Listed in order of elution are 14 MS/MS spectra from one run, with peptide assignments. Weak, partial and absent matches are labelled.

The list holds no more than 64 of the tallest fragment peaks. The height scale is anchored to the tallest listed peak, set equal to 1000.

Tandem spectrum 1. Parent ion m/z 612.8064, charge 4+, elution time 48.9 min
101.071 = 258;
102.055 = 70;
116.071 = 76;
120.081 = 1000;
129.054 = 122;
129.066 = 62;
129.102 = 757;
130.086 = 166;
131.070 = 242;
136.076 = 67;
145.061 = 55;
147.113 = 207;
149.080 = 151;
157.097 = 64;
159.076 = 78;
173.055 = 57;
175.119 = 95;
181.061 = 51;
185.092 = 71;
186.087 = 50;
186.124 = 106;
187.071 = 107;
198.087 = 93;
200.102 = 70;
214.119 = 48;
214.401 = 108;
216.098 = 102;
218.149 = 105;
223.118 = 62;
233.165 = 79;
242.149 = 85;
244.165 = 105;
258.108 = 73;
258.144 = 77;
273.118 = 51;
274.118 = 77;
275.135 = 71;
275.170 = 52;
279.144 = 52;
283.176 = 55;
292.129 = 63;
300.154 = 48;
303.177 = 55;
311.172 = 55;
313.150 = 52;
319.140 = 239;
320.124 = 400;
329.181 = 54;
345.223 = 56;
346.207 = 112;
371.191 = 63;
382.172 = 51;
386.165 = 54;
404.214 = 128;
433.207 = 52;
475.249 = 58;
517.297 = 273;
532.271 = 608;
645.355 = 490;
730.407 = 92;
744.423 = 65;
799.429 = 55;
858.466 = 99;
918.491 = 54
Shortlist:
1. N(deam)GFIQSLKDDPSQSANVLGEAQK isolated at M+1 | good
Peak labels:
immonium Q 101.071
immonium E 102.055
immonium F 120.081
y1-H2O 129.102
y1-NH3 130.086
a2 145.061
y1 147.113
int PS-CO 157.097
int SA 159.076
b2 173.055
int PS 185.092
int AN 186.087
int NV-CO 186.124
int GE 187.071
int QS-H2O 198.087
int AQ 200.102
int NV 214.119
int QS 216.098
int IQ 242.149
int GEA 258.108
y2-NH3 258.144
int SAN 273.118
y2 275.170
a3 292.129
int LGE 300.154
int PSQ 313.150
b3 320.124
y3-NH3 329.181
y3 346.207
int LGEA 371.191
int GEAQ 386.165
b4 433.207
y4 475.249
y5 532.271
y6 645.355
y7 744.423
y8 858.466

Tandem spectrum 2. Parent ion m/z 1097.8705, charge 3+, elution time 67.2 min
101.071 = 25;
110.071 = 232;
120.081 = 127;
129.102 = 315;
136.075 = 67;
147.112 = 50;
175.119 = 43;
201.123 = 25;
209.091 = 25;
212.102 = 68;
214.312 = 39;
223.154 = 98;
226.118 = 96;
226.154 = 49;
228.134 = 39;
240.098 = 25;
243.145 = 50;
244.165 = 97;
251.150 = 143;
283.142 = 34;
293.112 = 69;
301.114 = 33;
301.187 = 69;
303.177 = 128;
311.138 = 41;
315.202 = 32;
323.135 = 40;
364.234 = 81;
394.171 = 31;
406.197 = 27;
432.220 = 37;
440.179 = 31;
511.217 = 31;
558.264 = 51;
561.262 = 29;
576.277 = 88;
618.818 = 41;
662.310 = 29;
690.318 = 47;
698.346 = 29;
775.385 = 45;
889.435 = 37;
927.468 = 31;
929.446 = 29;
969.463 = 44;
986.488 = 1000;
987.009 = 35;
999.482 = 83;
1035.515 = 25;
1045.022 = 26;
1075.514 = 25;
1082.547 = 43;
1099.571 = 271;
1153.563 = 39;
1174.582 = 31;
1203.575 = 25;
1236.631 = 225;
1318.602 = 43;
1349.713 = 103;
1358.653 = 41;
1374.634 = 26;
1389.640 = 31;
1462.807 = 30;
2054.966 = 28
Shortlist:
1. ADNKFNKEQQN(deam)AFYEILHLPNLTEEQR isolated at M+1 | good
Peak labels:
immonium Q 101.071
immonium H 110.071
immonium F 120.081
immonium Y 136.075
y1 175.119
int PN 212.102
int LH-CO 223.154
int NL 228.134
int NK 243.145
int LH 251.150
int FY-CO 283.142
int YE 293.112
b3 301.114
y2 303.177
int FY 311.138
int ILH 364.234
int YEI 406.197
y3 432.220
int FYE 440.179
int AFYE 511.217
b5-H2O 558.264
y4 561.262
b5 576.277
y10 2+ 618.818
y5 662.310
b6 690.318
y7 889.435
b8-H2O 929.446
y8-NH3 969.463
y8 986.488
y16 2+ 987.009
y17-H2O 2+ 1035.515
b9 1075.514
y9-NH3 1082.547
y9 1099.571
b10 1203.575
y10 1236.631
b11 1318.602
y11 1349.713
b12 1389.640
y12 1462.807
b17 2054.966

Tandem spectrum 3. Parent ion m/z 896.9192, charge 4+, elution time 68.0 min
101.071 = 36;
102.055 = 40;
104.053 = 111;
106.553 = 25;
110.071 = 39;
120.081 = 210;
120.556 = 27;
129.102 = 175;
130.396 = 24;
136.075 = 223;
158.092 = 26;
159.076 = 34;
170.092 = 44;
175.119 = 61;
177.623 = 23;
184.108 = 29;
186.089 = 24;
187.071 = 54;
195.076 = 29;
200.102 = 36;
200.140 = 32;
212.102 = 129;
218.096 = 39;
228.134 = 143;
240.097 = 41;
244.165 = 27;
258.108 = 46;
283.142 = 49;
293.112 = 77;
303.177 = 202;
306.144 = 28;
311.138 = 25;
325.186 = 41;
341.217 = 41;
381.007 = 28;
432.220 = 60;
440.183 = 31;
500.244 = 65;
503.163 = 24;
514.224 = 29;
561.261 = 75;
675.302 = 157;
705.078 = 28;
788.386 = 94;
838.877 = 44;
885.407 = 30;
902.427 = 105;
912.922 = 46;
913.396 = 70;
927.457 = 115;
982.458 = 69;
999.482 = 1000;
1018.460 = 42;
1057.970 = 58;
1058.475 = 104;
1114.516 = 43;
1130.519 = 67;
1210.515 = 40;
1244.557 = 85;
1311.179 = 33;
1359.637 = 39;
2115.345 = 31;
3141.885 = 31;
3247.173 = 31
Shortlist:
1. ADAQQN(deam)KFNKDQQSAFYEILNMPNLNEEQR | tentative
2. ADAQQNKFN(deam)KDQQSAFYEILNMPNLNEEQR | speculative
The doubt is over which residue is modified.
Peak labels (best match):
immonium Q 101.071
immonium E 102.055
immonium M 104.053
immonium F 120.081
immonium Y 136.075
y1-NH3 158.092
a2 159.076
y1 175.119
int PN-CO 184.108
b2 187.071
int AQ 200.102
int LN-CO 200.140
int PN 212.102
int LN 228.134
b3-H2O 240.097
b3 258.108
int FY-CO 283.142
int YE 293.112
y2 303.177
int SAF 306.144
int FY 311.138
int PNL 325.186
int ILN 341.217
y3 432.220
int FYE 440.183
y8 2+ 500.244
b5 514.224
y4 561.261
y5 675.302
y6 788.386
y7-NH3 885.407
y7 902.427
y8-NH3 982.458
y8 999.482
b9 1018.460
b18 2+ 1057.970
b18 2+ isotope 1058.475
b19 2+ 1114.516
y9 1130.519
y10 1244.557

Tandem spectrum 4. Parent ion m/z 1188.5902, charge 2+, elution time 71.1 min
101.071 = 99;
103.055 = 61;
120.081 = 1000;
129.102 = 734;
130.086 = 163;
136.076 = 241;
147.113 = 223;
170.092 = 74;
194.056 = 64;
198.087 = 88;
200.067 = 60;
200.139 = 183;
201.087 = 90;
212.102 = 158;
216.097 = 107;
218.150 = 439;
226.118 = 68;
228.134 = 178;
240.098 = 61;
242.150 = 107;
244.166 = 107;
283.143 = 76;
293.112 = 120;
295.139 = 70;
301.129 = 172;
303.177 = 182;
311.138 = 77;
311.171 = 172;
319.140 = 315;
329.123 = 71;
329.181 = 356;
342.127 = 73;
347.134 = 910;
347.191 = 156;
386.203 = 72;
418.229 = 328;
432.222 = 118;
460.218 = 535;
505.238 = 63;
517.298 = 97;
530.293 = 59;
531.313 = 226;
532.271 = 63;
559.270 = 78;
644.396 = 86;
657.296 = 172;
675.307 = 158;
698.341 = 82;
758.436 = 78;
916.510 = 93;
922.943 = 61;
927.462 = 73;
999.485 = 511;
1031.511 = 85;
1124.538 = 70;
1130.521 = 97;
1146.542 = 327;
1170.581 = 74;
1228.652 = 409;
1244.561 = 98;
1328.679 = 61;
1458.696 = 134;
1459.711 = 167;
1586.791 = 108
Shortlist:
1. (fo)-NGFIQSLKDDPSQSTNVLGEAK | good
Peak labels:
immonium Q 101.071
immonium F 120.081
y1-H2O 129.102
y1-NH3 130.086
y1 147.113
int QS-H2O 198.087
b2 200.067
y2-H2O 200.139
int EA 201.087
int QS 216.097
y2 218.150
int IQ 242.150
a3 319.140
b3-H2O 329.123
y3-H2O 329.181
b3 347.134
y3 347.191
y4-H2O 386.203
a4 432.222
b4 460.218
y5 517.298
b6-H2O 657.296
b6 675.307
b9 1031.511
b10 1146.542
b13 1458.696
b13 isotope 1459.711

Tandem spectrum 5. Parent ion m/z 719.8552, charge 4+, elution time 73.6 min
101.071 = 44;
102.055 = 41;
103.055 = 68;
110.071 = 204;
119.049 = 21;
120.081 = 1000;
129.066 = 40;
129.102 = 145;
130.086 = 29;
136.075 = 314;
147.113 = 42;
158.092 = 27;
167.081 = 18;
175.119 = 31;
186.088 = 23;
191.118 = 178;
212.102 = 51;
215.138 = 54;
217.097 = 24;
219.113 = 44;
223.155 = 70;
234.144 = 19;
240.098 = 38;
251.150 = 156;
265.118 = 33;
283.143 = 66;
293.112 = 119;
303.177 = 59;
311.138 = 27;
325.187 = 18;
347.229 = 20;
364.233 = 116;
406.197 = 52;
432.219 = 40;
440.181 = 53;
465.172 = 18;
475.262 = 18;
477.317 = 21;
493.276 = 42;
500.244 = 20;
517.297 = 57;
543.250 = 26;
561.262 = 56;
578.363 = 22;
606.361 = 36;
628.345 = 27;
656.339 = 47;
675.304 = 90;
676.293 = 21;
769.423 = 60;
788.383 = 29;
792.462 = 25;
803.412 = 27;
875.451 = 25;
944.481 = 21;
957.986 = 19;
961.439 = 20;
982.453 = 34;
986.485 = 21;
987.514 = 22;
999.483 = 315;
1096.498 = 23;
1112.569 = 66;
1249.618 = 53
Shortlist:
1. FN(deam)KEQQNAFYEILHLPNLNEEQR isolated at M+1 | fair
2. FNKEQ(deam)QNAFYEILHLPNLNEEQR isolated at M+1 | speculative
Peak labels (best match):
immonium Q 101.071
immonium E 102.055
immonium H 110.071
immonium F 120.081
immonium Y 136.075
y1-NH3 158.092
y1 175.119
int NA 186.088
int AF-CO 191.118
int PN 212.102
int AF 219.113
int LH-CO 223.155
int LH 251.150
int YE-CO 265.118
int FY-CO 283.143
int YE 293.112
y2 303.177
int FY 311.138
int LPN 325.187
int ILH 364.233
int YEI 406.197
y3 432.219
int FYE 440.181
int ILHL 477.317
int EILH 493.276
y8 2+ 500.244
y4-H2O 543.250
y4 561.262
y5 675.304
y6 788.383
y14-H2O 2+ 875.451
y15 2+ 957.986
b8 961.439
y8-NH3 982.453
y8 999.483
y9 1112.569
y10 1249.618

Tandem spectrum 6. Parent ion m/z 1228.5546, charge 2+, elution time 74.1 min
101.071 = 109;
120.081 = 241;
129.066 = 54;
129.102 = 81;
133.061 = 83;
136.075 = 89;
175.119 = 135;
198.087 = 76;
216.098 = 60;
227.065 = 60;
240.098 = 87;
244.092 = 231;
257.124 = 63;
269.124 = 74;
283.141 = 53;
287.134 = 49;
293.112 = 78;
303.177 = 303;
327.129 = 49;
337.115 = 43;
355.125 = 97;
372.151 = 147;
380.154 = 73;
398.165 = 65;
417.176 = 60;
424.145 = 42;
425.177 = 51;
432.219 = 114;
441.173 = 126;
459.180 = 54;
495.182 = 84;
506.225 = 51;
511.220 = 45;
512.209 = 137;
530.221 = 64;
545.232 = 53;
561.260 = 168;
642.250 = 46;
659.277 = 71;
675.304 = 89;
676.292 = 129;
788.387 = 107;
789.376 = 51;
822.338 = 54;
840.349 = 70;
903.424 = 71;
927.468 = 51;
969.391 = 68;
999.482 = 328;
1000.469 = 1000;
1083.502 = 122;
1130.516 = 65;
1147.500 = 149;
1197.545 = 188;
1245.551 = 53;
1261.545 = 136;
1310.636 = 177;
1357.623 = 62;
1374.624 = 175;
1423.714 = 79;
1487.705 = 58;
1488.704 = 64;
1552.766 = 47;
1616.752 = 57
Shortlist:
1. DQQSAFYEILNM(ox)PN(deam)LNEEQR | tentative
2. DQQSAFYEILNM(ox)PNLN(deam)EEQR | tentative
The doubt is over which residue is modified.
Peak labels (best match):
immonium Q 101.071
immonium F 120.081
immonium Y 136.075
y1 175.119
a2 216.098
b2-NH3 227.065
b2 244.092
int QQ 257.124
int QSA-H2O 269.124
int QSA 287.134
int YE 293.112
y2 303.177
b3-NH3 355.125
b3 372.151
y3 432.219
b4-H2O 441.173
b4 459.180
int AFYE 511.220
b5-H2O 512.209
b5 530.221
y4 561.260
b6-H2O 659.277
y5 675.304
y6 788.387
b7-H2O 822.338
b7 840.349
b8 969.391
y8 1000.469
y9-CH4SO 1083.502
y9 1147.500
y10-CH4SO 1197.545
y10 1261.545
y11-CH4SO 1310.636
y11 1374.624
y12-CH4SO 1423.714
y12 1487.705
y12 isotope 1488.704
y13-CH4SO 1552.766
y13 1616.752

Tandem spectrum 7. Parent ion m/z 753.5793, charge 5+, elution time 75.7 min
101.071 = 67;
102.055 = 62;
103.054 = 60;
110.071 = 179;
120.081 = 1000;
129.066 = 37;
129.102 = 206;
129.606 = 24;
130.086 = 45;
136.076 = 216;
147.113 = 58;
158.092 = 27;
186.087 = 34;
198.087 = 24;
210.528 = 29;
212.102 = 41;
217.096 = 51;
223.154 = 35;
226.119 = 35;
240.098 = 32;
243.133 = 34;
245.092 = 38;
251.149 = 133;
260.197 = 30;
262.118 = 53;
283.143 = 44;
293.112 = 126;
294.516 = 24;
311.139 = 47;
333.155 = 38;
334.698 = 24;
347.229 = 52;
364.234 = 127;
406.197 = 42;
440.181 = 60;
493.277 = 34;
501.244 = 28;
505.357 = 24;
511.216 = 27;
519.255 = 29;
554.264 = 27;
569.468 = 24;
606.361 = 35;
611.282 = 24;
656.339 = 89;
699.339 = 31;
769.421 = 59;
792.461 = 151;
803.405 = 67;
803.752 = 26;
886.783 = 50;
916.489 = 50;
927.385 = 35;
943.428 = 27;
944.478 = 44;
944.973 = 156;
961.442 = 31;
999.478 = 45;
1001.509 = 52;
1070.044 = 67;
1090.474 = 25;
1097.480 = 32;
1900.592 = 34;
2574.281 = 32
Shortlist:
1. FNKEQQNAFYEILHLPNLN(deam)EEQRN(deam)GFIQSLK | speculative
2. FNKEQQNAFYEILHLPN(deam)LNEEQRN(deam)GFIQSLK | speculative
3. FNKEQQNAFYEILHLPNLNEEQ(deam)RN(deam)GFIQSLK | speculative
The doubt is over which residue is modified.
Peak labels (best match):
immonium Q 101.071
immonium E 102.055
immonium H 110.071
immonium F 120.081
y1-H2O 129.102
y1-NH3 130.086
immonium Y 136.076
y1 147.113
int NA-CO 158.092
int NA 186.087
int PN 212.102
int LH-CO 223.154
int EI 243.133
b2-NH3 245.092
int LH 251.149
y2 260.197
b2 262.118
int FY-CO 283.143
int YE 293.112
int FY 311.139
int NAF 333.155
y3 347.229
int ILH 364.234
int YEI 406.197
int FYE 440.181
int EILH 493.277
b4-H2O 501.244
int AFYE 511.216
b4 519.255
b9 2+ 554.264
y7 792.461
b8-NH3 943.428
y16 2+ 944.973
y17 2+ 1001.509
y18 2+ 1070.044

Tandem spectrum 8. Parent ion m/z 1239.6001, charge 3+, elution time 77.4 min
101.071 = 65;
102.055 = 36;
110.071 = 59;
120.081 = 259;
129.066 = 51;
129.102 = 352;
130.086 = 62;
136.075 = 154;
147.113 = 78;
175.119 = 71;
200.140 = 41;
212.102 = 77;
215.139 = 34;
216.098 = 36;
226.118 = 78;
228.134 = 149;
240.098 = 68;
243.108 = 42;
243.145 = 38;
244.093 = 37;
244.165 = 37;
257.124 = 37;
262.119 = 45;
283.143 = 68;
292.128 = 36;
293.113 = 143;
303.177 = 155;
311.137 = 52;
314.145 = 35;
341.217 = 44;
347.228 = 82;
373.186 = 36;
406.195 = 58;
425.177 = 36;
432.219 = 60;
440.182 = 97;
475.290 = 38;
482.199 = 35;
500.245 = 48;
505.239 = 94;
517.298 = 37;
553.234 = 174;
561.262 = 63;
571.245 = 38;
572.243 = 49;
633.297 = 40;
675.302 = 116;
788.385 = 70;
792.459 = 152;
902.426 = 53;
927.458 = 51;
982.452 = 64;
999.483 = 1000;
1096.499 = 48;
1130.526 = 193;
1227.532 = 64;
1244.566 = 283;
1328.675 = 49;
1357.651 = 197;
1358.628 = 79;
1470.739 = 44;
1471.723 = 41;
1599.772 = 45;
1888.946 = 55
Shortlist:
1. FNKDQQSAFYEILNMPNLNEEQRN(deam)GFIQSLK | fair
Peak labels:
immonium Q 101.071
immonium E 102.055
immonium F 120.081
y1-H2O 129.102
y1-NH3 130.086
immonium Y 136.075
y1 147.113
b2 262.119
y3 347.228
b3-NH3 373.186
y4 475.290
b4 505.239
b5 633.297
y7 792.459

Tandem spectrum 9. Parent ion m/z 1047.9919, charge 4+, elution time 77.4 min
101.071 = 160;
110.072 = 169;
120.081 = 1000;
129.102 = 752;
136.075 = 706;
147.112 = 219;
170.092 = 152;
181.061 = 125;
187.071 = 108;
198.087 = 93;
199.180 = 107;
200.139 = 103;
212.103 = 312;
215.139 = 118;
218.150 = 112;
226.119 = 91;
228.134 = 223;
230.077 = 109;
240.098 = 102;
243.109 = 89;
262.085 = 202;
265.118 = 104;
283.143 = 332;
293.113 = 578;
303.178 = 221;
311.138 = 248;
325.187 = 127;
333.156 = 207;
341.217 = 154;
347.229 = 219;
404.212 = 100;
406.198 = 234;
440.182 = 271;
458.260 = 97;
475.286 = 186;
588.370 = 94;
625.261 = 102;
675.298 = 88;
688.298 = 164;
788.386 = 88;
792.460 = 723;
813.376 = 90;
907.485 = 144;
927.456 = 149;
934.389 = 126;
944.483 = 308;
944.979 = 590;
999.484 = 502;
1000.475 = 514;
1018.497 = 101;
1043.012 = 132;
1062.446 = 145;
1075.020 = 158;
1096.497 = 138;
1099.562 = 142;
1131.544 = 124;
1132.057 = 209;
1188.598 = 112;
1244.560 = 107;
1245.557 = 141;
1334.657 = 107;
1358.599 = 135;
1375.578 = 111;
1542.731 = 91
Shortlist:
1. ADNN(deam)FNKEQQNAFYEILNM(ox)PNLNEEQRN(deam)GFIQSLK | speculative
2. ADN(deam)NFNKEQQNAFYEILNM(ox)PNLNEEQRN(deam)GFIQSLK | speculative
3. ADNNFN(deam)KEQQNAFYEILNM(ox)PNLNEEQRN(deam)GFIQSLK | speculative
The doubt is over which residue is modified.
Peak labels (best match):
immonium Q 101.071
immonium F 120.081
y1-H2O 129.102
immonium Y 136.075
y1 147.112
b2 187.071
int PNL 325.187
int NAF 333.156
int ILN 341.217
y3 347.229
int YEI 406.198
int FYE 440.182
y4-NH3 458.260
y4 475.286
y5 588.370
b12 2+ 688.298
y7 792.460
y8 907.485
b8 934.389
y16 2+ 944.483
y16 2+ isotope 944.979
b9 1062.446
y18 2+ 1075.020
b12 1375.578

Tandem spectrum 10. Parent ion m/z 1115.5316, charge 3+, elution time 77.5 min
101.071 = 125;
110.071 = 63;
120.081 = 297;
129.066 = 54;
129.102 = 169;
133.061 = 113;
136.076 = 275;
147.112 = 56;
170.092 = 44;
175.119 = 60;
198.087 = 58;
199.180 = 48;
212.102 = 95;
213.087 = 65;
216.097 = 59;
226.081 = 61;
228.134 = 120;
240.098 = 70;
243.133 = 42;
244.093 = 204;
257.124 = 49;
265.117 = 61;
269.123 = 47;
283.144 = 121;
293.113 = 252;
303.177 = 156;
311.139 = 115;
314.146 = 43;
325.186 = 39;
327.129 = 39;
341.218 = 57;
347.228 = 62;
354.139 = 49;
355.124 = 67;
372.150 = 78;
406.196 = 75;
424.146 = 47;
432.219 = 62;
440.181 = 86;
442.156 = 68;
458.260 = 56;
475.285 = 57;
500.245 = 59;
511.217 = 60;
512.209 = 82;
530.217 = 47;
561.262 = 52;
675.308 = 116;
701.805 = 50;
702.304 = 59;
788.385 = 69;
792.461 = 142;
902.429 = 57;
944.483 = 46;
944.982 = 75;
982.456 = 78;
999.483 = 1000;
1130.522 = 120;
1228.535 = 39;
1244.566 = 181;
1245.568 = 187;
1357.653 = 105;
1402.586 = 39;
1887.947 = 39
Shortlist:
1. DQQSAFYEILNM(ox)PNLNEEQRN(deam)GFIQSLK isolated at M+1 | fair
2. DQQSAFYEILN(deam)M(ox)PNLNEEQRN(deam)GFIQSLK | speculative
Peak labels (best match):
immonium Q 101.071
immonium F 120.081
y1-H2O 129.102
immonium Y 136.076
y1 147.112
a2 216.097
b2-H2O 226.081
b2 244.093
int PNL 325.186
int ILN 341.218
y3 347.228
b3-H2O 354.139
b3-NH3 355.124
b3 372.150
int YEI 406.196
int FYE 440.181
b4-NH3 442.156
y4-NH3 458.260
y4 475.285
int AFYE 511.217
b5-H2O 512.209
b5 530.217
y7 792.461
y16 2+ 944.483
y16 2+ isotope 944.982
y16 1887.947

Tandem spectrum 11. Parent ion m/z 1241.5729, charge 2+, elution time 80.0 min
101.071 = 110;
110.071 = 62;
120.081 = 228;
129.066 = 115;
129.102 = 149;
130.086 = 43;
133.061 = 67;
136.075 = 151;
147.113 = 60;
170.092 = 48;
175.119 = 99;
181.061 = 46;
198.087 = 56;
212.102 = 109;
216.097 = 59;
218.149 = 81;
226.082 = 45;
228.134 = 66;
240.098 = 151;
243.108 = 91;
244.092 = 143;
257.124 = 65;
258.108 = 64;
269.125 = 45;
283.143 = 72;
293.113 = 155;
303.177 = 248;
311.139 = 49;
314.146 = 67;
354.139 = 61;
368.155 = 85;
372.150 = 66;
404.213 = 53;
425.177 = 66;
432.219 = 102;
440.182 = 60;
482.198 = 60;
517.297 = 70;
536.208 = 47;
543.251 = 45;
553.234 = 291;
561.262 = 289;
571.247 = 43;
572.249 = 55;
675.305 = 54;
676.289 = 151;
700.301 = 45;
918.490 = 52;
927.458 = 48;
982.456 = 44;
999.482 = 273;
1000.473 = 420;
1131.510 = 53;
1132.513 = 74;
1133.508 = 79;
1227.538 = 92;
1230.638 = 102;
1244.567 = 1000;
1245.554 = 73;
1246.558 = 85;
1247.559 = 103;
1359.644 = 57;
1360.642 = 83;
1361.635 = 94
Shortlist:
1. EQQNAFYEILNMPNLN(deam)EEQR isolated at M+1 | good
Peak labels:
immonium Q 101.071
immonium F 120.081
immonium Y 136.075
y1 175.119
b2-H2O 240.098
b2 258.108
y2 303.177
int QNA 314.146
b3-H2O 368.155
y3 432.219
int FYE 440.182
b4-H2O 482.198
y4-H2O 543.251
b5-H2O 553.234
y4 561.262
b5 571.247
b5 isotope 572.249
y5 676.289
b6-H2O 700.301
y8-H2O 982.456
y8 1000.473
y9 1131.510
y9 isotope 1132.513
y9 2nd isotope 1133.508
y10-H2O 1227.538
y10 1245.554
y10 isotope 1246.558
y10 2nd isotope 1247.559

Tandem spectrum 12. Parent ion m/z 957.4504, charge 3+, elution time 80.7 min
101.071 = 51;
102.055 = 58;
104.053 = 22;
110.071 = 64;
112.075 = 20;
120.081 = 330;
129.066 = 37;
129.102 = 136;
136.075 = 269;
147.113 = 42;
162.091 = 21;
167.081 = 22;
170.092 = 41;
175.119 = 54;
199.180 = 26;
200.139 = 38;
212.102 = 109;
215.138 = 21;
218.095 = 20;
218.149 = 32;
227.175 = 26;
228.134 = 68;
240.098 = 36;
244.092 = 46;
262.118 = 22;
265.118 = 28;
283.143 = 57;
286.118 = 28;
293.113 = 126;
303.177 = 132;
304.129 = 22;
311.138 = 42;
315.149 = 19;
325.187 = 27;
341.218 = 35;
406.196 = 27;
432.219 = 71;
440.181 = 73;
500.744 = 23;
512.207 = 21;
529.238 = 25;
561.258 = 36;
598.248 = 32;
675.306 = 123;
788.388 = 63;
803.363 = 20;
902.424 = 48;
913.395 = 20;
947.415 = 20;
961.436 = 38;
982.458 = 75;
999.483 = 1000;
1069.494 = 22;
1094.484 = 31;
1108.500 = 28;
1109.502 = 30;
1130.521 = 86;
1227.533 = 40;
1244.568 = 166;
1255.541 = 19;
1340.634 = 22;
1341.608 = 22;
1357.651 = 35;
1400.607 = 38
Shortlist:
1. (ac)-FNKDQQSAFYEILNMPNLNEEQR | fair
2. FNK(ac)DQQSAFYEILNMPNLNEEQR | speculative
The doubt is over which residue is modified.
Peak labels (best match):
immonium Q 101.071
immonium E 102.055
immonium M 104.053
immonium F 120.081
immonium Y 136.075
a1 162.091
y1 175.119
int IL-CO 199.180
int LN-CO 200.139
int PN 212.102
int IL 227.175
int LN 228.134
int DQ 244.092
int YE-CO 265.118
int FY-CO 283.143
b2-H2O 286.118
int YE 293.113
y2 303.177
b2 304.129
int FY 311.138
int PNL 325.187
int ILN 341.218
int YEI 406.196
b3 432.219
int FYE 440.181
b4-H2O 529.238
y4 561.258
b5 675.306
y6 788.388
b6 803.363
y7 902.424
b8 961.436
y8-NH3 982.458
y8 999.483
b9 1108.500
b9 isotope 1109.502
y9 1130.521
y10-NH3 1227.533
y10 1244.568
y11-NH3 1340.634
y11 1357.651
b11 1400.607

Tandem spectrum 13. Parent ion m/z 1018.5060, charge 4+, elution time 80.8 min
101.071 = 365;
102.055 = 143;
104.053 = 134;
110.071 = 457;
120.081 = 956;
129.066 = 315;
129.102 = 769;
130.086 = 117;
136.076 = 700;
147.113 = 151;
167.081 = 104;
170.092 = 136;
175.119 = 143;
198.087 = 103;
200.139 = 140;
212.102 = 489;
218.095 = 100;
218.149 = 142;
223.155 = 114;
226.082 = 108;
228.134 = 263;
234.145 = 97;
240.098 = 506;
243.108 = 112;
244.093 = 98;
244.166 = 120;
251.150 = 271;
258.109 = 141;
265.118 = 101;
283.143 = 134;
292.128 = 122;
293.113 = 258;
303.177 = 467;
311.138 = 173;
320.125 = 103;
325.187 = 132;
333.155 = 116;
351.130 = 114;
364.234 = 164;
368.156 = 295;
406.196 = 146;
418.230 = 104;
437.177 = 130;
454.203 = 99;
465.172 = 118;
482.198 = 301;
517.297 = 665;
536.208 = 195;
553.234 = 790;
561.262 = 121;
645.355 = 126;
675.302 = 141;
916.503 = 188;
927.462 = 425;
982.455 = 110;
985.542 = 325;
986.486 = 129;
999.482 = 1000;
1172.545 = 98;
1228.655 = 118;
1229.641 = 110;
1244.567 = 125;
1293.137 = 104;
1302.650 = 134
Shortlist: none found

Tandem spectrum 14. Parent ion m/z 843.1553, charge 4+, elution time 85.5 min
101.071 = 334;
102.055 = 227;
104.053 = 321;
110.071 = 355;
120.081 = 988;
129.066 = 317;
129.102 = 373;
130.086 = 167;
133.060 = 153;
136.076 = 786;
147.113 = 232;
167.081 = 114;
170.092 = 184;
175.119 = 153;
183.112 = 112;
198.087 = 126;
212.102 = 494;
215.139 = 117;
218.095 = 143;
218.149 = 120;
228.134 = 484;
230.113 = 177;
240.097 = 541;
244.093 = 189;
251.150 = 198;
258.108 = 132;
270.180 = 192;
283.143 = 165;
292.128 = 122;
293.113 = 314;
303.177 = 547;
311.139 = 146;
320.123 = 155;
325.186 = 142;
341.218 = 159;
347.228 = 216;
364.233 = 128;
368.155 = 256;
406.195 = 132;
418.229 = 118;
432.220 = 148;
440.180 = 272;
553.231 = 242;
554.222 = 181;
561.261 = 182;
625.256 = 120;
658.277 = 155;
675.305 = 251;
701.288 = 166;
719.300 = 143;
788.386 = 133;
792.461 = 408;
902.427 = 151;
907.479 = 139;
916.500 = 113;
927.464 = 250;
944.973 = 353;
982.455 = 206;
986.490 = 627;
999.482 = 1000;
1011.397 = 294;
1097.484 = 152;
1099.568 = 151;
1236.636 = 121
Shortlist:
1. EQQNAFYEILNMPN(deam)LNEEQRN(deam)GFIQSLK | speculative
2. EQQNAFYEILNMPNLN(deam)EEQRN(deam)GFIQSLK | speculative
3. EQQN(deam)AFYEILNMPNLNEEQRN(deam)GFIQSLK | speculative
4. EQQNAFYEILNMPNLNEEQ(deam)RN(deam)GFIQSLK | speculative
The doubt is over which residue is modified.
Peak labels (best match):
immonium Q 101.071
a1 102.055
immonium M 104.053
immonium F 120.081
y1-H2O 129.102
y1-NH3 130.086
immonium Y 136.076
y1 147.113
a2 230.113
b2-H2O 240.097
b2 258.108
int N(deam)GF 320.123
int ILN 341.218
y3 347.228
b3-H2O 368.155
int YEI 406.195
int FYE 440.180
b5-H2O 553.231
b5-NH3 554.222
b6-NH3 701.288
y7 792.461
y8 907.479
y16 2+ 944.973

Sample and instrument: The sample was obtained from Mus musculus. Sample details: strain: Fh1fl/fl cell line; material: cells; genotype: wild type (Fh1 floxed); treatment: normal IgG pull-down; time: 48 hours culture; extract: RIME immunoprecipitation, on-bead tryptic digest. Proteolysis: trypsin. Acquired on Q Exactive HF with HCD.